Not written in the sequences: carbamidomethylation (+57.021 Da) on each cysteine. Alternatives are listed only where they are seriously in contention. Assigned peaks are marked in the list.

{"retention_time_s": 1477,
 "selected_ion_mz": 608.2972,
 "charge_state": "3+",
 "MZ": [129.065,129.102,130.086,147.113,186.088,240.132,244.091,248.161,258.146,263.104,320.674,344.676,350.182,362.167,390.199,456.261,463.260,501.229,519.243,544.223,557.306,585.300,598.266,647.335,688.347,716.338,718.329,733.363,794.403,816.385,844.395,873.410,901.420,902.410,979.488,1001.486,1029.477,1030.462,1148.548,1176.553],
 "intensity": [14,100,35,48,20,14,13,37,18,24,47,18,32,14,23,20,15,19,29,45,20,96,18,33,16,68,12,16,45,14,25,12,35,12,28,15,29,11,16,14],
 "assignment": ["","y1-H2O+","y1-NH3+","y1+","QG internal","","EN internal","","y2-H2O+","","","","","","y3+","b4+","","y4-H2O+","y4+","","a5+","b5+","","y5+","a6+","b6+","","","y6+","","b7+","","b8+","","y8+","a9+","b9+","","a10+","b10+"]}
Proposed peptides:
* LARDEMQGQFKENEK (very strong)
Modifications: none; Precursor error: +1.0 ppm; Intensity explained: 68%; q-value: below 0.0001; Species: Dreissena polymorpha; Order not shown by the fragments: L1-D4, N13-E14

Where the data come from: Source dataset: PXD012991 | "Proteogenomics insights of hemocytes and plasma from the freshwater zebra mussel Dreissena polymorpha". Species: Dreissena polymorpha. The enzyme used for digestion was trypsin. Mass spectrometer: Q Exactive.